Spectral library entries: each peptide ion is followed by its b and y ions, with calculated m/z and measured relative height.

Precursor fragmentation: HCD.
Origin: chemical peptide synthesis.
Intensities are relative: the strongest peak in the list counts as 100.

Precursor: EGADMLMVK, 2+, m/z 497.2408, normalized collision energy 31
147.113 : 100 [y1]
187.071 : 24 [b2]
246.181 : 54 [y2]
258.108 : 3 [b3]
311.177 : 5 [y5(2+)]
377.222 : 54 [y3]
404.209 : 3 [y7(2+)]
490.306 : 54 [y4]
617.260 : 1 [b6]
621.346 : 34 [y5]
736.373 : 36 [y6]
748.300 : 1 [b7]
807.410 : 8 [y7]
864.432 : 6 [y8]

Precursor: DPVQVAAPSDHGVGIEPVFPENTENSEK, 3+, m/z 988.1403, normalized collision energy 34
147.113 : 14 [y1]
213.087 : 43 [b2]
276.155 : 4 [y2]
312.155 : 53 [b3]
363.187 : 8 [y3]
440.214 : 61 [b4]
477.230 : 21 [y4]
524.233 : 6 [y9(2+)]
539.282 : 32 [b5]
597.767 : 5 [y10(2+)]
606.273 : 12 [y5]
610.320 : 14 [b6]
665.823 : 3 [b14(2+)]
681.357 : 9 [b7]
695.828 : 2 [y12(2+)]
707.321 : 12 [y6]
821.364 : 18 [y7]
835.413 : 6 [b17(2+)]
950.406 : 8 [y8]
991.976 : 4 [y18(2+)]
1047.459 : 100 [y9]
1117.527 : 3 [b11]
1141.532 : 12 [y21(2+)]
1174.549 : 3 [b12]
1177.051 : 6 [y22(2+)]
1194.527 : 45 [y10]
1212.569 : 6 [y23(2+)]
1262.104 : 7 [y24(2+)]
1273.617 : 5 [b13]
1293.596 : 5 [y11]
1375.667 : 3 [y26(2+)]
1390.649 : 51 [y12]
1519.691 : 13 [y13]
1572.765 : 6 [b16]
1632.775 : 3 [y14]
1689.797 : 14 [y15]
1845.886 : 4 [y17]

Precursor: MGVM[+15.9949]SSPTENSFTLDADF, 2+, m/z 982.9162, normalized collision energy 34
166.086 : 66 [y1]
189.069 : 27 [b2]
281.113 : 100 [y2]
288.138 : 54 [b3]
352.150 : 14 [y3]
435.173 : 57 [b4]
522.205 : 8 [b5]
580.261 : 8 [y5]
609.237 : 28 [b6]
681.309 : 8 [y6]
807.338 : 18 [b8]
936.380 : 23 [b9]
1050.423 : 17 [b10]
1137.455 : 21 [b11]
1284.524 : 8 [b12]

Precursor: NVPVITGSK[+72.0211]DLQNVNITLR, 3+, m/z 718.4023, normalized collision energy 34
175.119 : 27 [y1]
214.119 : 40 [b2]
288.203 : 13 [y2]
311.171 : 11 [b3]
389.251 : 50 [y3]
410.240 : 4 [b4]
415.248 : 1 [y7(2+)]
479.277 : 1 [y8(2+)]
502.335 : 23 [y4]
523.324 : 5 [b5]
542.288 : 1 [b10(2+)]
616.378 : 100 [y5]
624.372 : 2 [b6]
662.859 : 3 [b12(2+)]
681.393 : 1 [b7]
715.446 : 43 [y6]
765.418 : 1 [y13(2+)]
768.425 : 1 [b8]
769.415 : 2 [b14(2+)]
815.942 : 2 [y14(2+)]
829.489 : 98 [y7]
957.548 : 56 [y8]
970.544 : 5 [y17(2+)]
1070.632 : 23 [y9]
1083.568 : 5 [b10]
1185.659 : 30 [y10]
1196.652 : 2 [b11]
1324.711 : 3 [b12]
1385.775 : 7 [y11]
1438.754 : 1 [b13]
1472.807 : 7 [y12]
1529.828 : 19 [y13]
1630.876 : 22 [y14]
1743.960 : 7 [y15]

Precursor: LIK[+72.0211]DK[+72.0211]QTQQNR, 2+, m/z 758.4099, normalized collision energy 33
175.119 : 21 [y1]
227.175 : 10 [b2]
289.162 : 15 [y2]
417.220 : 19 [y3]
427.292 : 16 [b3]
487.754 : 2 [y7(2+)]
542.318 : 5 [b4]
545.279 : 21 [y4]
645.326 : 16 [y9(2+)]
646.327 : 47 [y5]
701.868 : 5 [y10(2+)]
742.435 : 3 [b5]
774.385 : 38 [y6]
971.541 : 1 [b7]
974.501 : 48 [y7]
1089.528 : 100 [y8]
1289.644 : 83 [y9]
1402.729 : 3 [y10]

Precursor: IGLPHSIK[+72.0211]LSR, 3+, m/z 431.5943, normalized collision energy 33
171.113 : 9 [b2]
175.119 : 16 [y1]
262.151 : 4 [y2]
284.197 : 21 [b3]
375.235 : 7 [y3]
456.767 : 49 [y7(2+)]
505.293 : 54 [y8(2+)]
575.351 : 16 [y4]
590.346 : 6 [y10(2+)]
688.435 : 20 [y5]
775.467 : 100 [y6]
912.526 : 34 [y7]
1009.579 : 20 [y8]

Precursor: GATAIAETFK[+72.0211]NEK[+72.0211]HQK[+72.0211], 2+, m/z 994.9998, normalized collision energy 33
110.071 : 21 [imm H]
129.066 : 4 [b2]
219.134 : 5 [y1]
230.114 : 46 [b3]
301.151 : 83 [b4]
347.193 : 17 [y2]
414.235 : 18 [b5]
484.251 : 100 [y3]
684.367 : 47 [y4]
813.410 : 20 [y5]
927.453 : 50 [y6]
1127.569 : 37 [y7]
1274.638 : 45 [y8]
1375.685 : 30 [y9]
1504.728 : 35 [y10]
1505.748 : 23 [b13]
1575.765 : 53 [y11]
1688.849 : 9 [y12]

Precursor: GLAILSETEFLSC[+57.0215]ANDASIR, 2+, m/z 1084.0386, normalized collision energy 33
171.113 : 35 [b2]
175.119 : 23 [y1]
242.150 : 86 [b3]
288.203 : 6 [y2]
355.234 : 33 [b4]
375.235 : 10 [y3]
446.272 : 61 [y4]
468.318 : 6 [b5]
561.299 : 10 [y5]
675.342 : 22 [y6]
746.379 : 19 [y7]
906.410 : 31 [y8]
993.442 : 100 [y9]
1106.526 : 55 [y10]
1174.635 : 5 [b11]
1253.594 : 62 [y11]
1382.637 : 41 [y12]
1483.685 : 60 [y13]
1612.727 : 22 [y14]
1699.759 : 66 [y15]
1812.843 : 29 [y16]

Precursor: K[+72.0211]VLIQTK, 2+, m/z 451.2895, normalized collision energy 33
147.113 : 13 [y1]
248.160 : 35 [y2]
300.192 : 34 [b2]
376.219 : 32 [y3]
413.276 : 22 [b3]
489.303 : 32 [y4]
526.360 : 4 [b4]
602.387 : 100 [y5]
654.419 : 1 [b5]
701.456 : 32 [y6]

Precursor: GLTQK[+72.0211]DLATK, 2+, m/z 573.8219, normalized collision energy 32
147.113 : 46 [y1]
171.113 : 76 [b2]
248.160 : 48 [y2]
272.160 : 24 [b3]
319.198 : 40 [y3]
374.216 : 2 [y6(2+)]
400.219 : 3 [b4]
432.282 : 38 [y4]
438.245 : 15 [y7(2+)]
488.769 : 46 [y8(2+)]
500.769 : 1 [b9(2+)]
545.311 : 3 [y9(2+)]
547.309 : 56 [y5]
600.335 : 4 [b5]
715.362 : 2 [b6]
747.425 : 100 [y6]
828.446 : 2 [b7]
875.483 : 39 [y7]
899.483 : 2 [b8]
976.531 : 74 [y8]
1000.531 : 1 [b9]
1089.615 : 1 [y9]

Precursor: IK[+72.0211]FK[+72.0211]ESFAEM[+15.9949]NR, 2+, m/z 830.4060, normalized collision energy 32
175.119 : 42 [y1]
289.162 : 7 [y2]
314.207 : 100 [b2]
436.197 : 10 [y3]
439.237 : 8 [b6(2+)]
461.276 : 33 [b3]
565.240 : 8 [y4]
600.272 : 7 [y9(2+)]
636.277 : 25 [y5]
661.392 : 3 [b4]
673.806 : 3 [y10(2+)]
743.350 : 11 [b11(2+)]
783.345 : 21 [y6]
790.435 : 3 [b5]
870.377 : 40 [y7]
999.420 : 37 [y8]
1199.536 : 39 [y9]
1346.604 : 43 [y10]
1546.721 : 2 [y11]

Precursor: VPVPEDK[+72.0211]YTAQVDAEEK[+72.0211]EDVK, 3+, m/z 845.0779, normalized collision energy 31
147.113 : 42 [y1]
197.128 : 43 [b2]
246.181 : 23 [y2]
296.197 : 27 [b3]
361.208 : 23 [y3]
410.208 : 1 [y6(2+)]
419.221 : 4 [b7(2+)]
474.730 : 4 [y7(2+)]
490.251 : 25 [y4]
500.753 : 4 [b8(2+)]
522.292 : 3 [b5]
551.277 : 36 [b9(2+)]
586.795 : 2 [b10(2+)]
617.296 : 4 [y10(2+)]
637.319 : 12 [b6]
650.825 : 1 [b11(2+)]
681.325 : 4 [y11(2+)]
690.367 : 51 [y5]
700.359 : 31 [b12(2+)]
819.409 : 36 [y6]
837.435 : 25 [b7]
948.452 : 18 [y7]
1000.499 : 20 [b8]
1006.471 : 4 [y16(2+)]
1019.489 : 41 [y8]
1022.492 : 6 [b17(2+)]
1070.992 : 1 [y17(2+)]
1101.546 : 19 [b9]
1134.516 : 100 [y9]
1172.583 : 12 [b10]
1233.584 : 30 [y10]
1300.642 : 8 [b11]
1361.643 : 4 [y11]

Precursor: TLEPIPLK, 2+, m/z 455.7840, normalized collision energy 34
147.113 : 63 [y1]
215.139 : 11 [b2]
260.197 : 17 [y2]
284.197 : 8 [y5(2+)]
357.250 : 100 [y3]
470.334 : 9 [y4]
567.386 : 54 [y5]

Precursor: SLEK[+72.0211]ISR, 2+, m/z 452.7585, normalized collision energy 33
175.119 : 14 [y1]
201.123 : 19 [b2]
262.151 : 22 [y2]
288.179 : 2 [y4(2+)]
330.166 : 10 [b3]
352.701 : 1 [y5(2+)]
375.235 : 27 [y3]
409.243 : 1 [y6(2+)]
530.282 : 1 [b4]
575.351 : 40 [y4]
704.394 : 100 [y5]
817.478 : 3 [y6]